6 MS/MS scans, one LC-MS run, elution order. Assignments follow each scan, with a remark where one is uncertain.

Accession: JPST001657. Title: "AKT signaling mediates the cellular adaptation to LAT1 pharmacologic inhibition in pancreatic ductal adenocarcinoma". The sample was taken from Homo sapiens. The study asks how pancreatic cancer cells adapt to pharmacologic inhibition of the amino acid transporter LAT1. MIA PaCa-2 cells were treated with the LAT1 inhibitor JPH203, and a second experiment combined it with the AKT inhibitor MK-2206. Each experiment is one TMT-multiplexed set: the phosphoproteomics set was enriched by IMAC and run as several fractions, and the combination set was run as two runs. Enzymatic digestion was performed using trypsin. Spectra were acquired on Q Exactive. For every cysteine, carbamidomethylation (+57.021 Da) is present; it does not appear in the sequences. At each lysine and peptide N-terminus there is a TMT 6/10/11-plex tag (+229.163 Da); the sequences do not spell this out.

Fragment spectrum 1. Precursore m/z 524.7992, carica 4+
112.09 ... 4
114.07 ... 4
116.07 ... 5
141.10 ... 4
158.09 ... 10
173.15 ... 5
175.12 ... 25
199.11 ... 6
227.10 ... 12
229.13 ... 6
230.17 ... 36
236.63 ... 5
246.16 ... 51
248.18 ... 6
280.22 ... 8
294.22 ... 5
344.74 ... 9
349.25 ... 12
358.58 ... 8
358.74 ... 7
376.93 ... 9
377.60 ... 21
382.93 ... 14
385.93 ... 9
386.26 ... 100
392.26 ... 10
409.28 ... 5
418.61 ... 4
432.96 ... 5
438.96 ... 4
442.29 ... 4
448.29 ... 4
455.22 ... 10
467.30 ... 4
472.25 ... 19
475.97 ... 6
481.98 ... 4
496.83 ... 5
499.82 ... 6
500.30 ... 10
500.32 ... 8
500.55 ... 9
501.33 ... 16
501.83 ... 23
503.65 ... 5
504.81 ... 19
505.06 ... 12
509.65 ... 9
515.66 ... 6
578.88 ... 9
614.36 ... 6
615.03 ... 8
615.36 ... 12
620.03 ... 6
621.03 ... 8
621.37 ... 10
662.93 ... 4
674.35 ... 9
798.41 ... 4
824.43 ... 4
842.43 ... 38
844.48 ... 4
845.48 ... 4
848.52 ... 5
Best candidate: KEKT[+79.9663]PATTPEAR
Confidence: 99%
PTMs: phosphorylation on T4
Chemical formula: C80[13C]12H158N20[15N]3O29P
Mass error: +1.4 ppm
Peak annotations: 112.09: immonium R-NH3, 158.09: y(1)-NH3, 175.12: y(1), 229.13: y(2)-NH3, 230.17: tag ion, 236.63: y(4)^2+, 246.16: y(2), 294.22: b(1)^2+, 358.58: b(3)^3+, 358.74: b(2)^2+, 455.22: y(4)-NH3, 472.25: y(4), 500.30: precursor-H3PO4^4+, 500.55: precursor-H3PO4^4+ M+1, 578.88: b(4)-H3PO4^2+, 662.93: b(6)-H3PO4^2+, 674.35: y(6), 824.43: y(8)-H2O, 842.43: y(8)

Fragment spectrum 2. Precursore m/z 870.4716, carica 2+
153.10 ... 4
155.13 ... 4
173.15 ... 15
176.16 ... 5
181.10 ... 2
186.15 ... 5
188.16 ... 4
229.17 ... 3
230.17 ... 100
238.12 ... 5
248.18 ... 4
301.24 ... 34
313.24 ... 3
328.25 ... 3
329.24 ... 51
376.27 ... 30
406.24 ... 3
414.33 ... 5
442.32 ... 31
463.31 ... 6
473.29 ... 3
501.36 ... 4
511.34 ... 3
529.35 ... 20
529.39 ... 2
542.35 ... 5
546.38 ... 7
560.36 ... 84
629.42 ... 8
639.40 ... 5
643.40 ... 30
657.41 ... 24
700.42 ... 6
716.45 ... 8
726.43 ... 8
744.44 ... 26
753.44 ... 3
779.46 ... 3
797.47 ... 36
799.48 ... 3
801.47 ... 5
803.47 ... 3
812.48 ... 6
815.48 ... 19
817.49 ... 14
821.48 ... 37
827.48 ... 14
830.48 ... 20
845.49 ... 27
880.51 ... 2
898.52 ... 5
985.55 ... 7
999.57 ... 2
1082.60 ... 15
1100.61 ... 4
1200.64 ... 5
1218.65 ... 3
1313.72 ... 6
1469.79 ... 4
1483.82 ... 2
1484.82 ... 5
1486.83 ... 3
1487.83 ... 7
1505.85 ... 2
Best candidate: VLSQSTPGT[+79.9663]PSK
Confidence: 99%
PTMs: phosphorylation on T9
Chemical formula: C67[13C]8H129N16[15N]2O26P
Mass error: +0.8 ppm
Peak annotations: 230.17: tag ion, 301.24: a(1), 329.24: b(1), 376.27: y(1), 414.33: a(2), 442.32: b(2), 463.31: y(2), 501.36: a(3), 511.34: b(3)-H2O, 529.35: b(3), 542.35: y(3)-H2O, 560.36: y(3), 629.42: a(4), 639.40: b(4)-H2O, 643.40: y(4)-H3PO4, 657.41: b(4), 700.42: y(5)-H3PO4, 716.45: a(5), 726.43: b(5)-H2O, 744.44: b(5), 797.47: y(6)-H3PO4, 817.49: a(6), 821.48: precursor-H3PO4^2+, 827.48: b(6)-H2O, 845.49: b(6), 898.52: y(7)-H3PO4, 985.55: y(8)-H3PO4, 999.57: b(8), 1082.60: b(9)-H3PO4, 1200.64: y(10)-H3PO4, 1313.72: y(11)-H3PO4

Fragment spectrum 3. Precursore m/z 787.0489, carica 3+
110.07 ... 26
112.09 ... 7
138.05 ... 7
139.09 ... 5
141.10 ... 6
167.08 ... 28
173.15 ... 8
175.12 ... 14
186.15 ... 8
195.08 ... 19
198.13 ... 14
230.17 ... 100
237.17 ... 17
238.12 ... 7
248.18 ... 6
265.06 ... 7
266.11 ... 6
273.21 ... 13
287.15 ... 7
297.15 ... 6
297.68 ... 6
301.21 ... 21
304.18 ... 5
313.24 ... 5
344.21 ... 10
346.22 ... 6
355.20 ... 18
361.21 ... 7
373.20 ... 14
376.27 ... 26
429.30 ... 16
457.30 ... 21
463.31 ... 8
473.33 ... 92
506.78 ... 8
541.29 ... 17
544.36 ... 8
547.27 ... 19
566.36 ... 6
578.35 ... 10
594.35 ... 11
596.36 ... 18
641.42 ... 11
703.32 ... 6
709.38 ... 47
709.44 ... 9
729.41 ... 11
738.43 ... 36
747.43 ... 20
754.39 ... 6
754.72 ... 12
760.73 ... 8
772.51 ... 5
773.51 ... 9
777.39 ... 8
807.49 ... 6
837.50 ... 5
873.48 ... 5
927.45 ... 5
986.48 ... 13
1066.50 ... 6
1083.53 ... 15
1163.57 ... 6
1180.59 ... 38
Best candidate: GGLHDFRS[+79.9663]PPPGMGLNQNR
Confidence: 99%
PTMs: phosphorylation on S8
Chemical formula: C95[13C]4H157N31[15N]O31PS
Mass error: -0.3 ppm
Peak annotations: 110.07: immonium H, 112.09: immonium R-NH3, 175.12: y(1), 230.17: tag ion, 297.68: b(4)^2+, 344.21: b(2), 355.20: b(5)^2+, 429.30: a(3), 457.30: b(3), 506.78: b(7)^2+, 541.29: b(8)-H3PO4^2+, 566.36: a(4), 594.35: b(4), 709.38: b(5), 754.39: precursor-H3PO4^3+, 754.72: precursor-H3PO4^3+ M+1, 986.48: y(9), 1066.50: y(10)-NH3, 1083.53: y(10), 1163.57: y(11)-NH3, 1180.59: y(11)

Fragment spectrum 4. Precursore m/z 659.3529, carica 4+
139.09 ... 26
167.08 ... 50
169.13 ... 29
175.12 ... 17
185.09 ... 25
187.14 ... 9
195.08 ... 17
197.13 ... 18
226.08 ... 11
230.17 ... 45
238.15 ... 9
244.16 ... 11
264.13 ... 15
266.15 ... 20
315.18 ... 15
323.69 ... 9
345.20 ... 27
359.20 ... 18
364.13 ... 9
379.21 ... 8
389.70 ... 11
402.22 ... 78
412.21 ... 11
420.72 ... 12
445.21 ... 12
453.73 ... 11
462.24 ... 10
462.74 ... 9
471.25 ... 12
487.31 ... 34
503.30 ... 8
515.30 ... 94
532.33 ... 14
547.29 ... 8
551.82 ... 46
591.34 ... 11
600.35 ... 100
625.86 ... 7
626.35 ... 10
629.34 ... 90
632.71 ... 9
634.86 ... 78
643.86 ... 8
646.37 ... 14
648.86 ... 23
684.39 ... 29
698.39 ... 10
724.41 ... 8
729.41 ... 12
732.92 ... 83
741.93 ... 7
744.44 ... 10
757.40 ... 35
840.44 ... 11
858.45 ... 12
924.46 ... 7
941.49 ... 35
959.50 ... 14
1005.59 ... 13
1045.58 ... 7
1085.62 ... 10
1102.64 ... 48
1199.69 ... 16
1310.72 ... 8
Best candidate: DGLNQTTIPVS[+79.9663]PPSTTKPSR
Confidence: 98%
PTMs: phosphorylation on S11
Chemical formula: C105[13C]8H191N28[15N]2O39P
Mass error: -0.2 ppm
Peak annotations: 167.08: internal-PS-H2O, 169.13: internal-PV-CO, 175.12: y(1), 185.09: internal-PS, 197.13: internal-PV, 230.17: tag ion, 345.20: b(1), 359.20: y(3), 364.13: internal-PVS[+79.9663], 402.22: b(2), 487.31: a(3), 503.30: y(7)^2+, 515.30: b(3), 551.82: y(8)^2+, 591.34: y(9)-H2O^2+, 600.35: y(9)^2+, 629.34: b(4), 634.86: precursor-H3PO4^4+, 684.39: y(11)-H3PO4^2+, 729.41: a(5), 732.92: y(12)-H3PO4^2+, 744.44: internal-PSTTK, 757.40: b(5), 840.44: b(6)-H2O, 858.45: b(6), 941.49: b(7)-H2O, 959.50: b(7), 1005.59: y(7), 1085.62: y(8)-NH3, 1102.64: y(8), 1199.69: y(9)

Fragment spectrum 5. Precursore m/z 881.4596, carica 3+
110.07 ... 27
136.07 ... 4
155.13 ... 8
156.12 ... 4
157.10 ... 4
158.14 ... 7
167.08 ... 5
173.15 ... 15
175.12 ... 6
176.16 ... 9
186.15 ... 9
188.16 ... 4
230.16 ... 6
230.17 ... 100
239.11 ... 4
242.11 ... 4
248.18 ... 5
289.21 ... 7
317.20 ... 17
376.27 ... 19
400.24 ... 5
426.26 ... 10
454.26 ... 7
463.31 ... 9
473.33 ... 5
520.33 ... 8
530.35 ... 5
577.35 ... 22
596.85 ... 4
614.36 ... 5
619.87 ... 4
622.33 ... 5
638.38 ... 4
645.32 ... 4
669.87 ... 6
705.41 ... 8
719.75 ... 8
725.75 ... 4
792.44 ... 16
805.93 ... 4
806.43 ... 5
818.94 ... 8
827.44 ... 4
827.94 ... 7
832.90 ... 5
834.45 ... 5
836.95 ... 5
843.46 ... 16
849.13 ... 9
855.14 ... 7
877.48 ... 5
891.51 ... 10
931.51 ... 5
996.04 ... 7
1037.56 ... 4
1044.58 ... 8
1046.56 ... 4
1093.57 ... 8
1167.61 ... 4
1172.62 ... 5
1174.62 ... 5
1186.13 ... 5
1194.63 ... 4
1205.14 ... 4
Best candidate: SHT[+79.9663]SLKDELSDVSQGGSK
Confidence: 45%
Other possibilities: SHTS[+79.9663]LKDELSDVSQGGSK (40%); SHTSLKDELS[+79.9663]DVSQGGSK (10%)
Same sequence; the site is what is uncertain.
Peak annotations for the leading candidate: 110.07: immonium H, 230.17: tag ion, 289.21: a(1), 317.20: b(1), 376.27: y(1), 426.26: a(2), 454.26: b(2), 463.31: y(2), 520.33: y(3), 577.35: y(4), 669.87: b(8)-H3PO4^2+, 705.41: y(5), 792.44: y(6), 827.44: b(11)-H3PO4^2+, 827.94: b(11)-H3PO4^2+ M+1, 891.51: y(7), 996.04: y(15)-NH3^2+, 1093.57: y(9)

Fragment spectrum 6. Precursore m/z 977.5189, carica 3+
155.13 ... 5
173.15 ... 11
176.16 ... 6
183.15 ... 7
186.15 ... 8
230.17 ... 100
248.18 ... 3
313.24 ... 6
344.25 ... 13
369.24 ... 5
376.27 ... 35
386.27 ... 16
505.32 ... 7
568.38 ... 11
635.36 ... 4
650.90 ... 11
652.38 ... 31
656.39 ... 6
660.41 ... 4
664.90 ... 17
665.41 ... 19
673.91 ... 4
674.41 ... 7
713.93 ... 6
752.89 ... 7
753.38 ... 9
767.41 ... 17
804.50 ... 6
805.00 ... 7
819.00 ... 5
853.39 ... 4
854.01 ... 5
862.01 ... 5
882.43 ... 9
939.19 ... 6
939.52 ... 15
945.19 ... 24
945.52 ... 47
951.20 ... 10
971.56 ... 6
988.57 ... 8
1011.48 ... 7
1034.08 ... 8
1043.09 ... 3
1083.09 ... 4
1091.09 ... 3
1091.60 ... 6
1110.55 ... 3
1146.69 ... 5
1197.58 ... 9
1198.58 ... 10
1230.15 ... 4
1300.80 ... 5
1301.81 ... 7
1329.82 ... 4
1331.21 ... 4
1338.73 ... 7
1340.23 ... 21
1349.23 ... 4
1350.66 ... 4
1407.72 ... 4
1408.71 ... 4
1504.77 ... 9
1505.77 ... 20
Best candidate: RLS[+79.9663]SASTGKPPLSVEDDFEK
Confidence: 50%
Other possibilities: RLSS[+79.9663]ASTGKPPLSVEDDFEK (25%); RLSSAS[+79.9663]TGKPPLSVEDDFEK (15%); RLSSAST[+79.9663]GKPPLSVEDDFEK (10%)
Same sequence; the site is what is uncertain.
Peak annotations for the leading candidate: 230.17: tag ion, 376.27: y(1), 386.27: b(1), 505.32: y(2), 568.38: b(3)-H3PO4, 635.36: y(3)-NH3, 652.38: y(3), 664.90: b(9)-H3PO4^2+, 665.41: b(9)-H3PO4^2+ M+1, 752.89: y(11)^2+, 753.38: b(4), 767.41: y(4), 862.01: b(13)-H3PO4^2+, 882.43: y(5), 1011.48: y(6), 1091.09: b(17)-H3PO4^2+, 1091.60: b(17)-H3PO4^2+ M+1, 1110.55: y(7), 1197.58: y(8), 1198.58: y(8) M+1, 1407.72: y(10), 1408.71: y(10) M+1, 1504.77: y(11)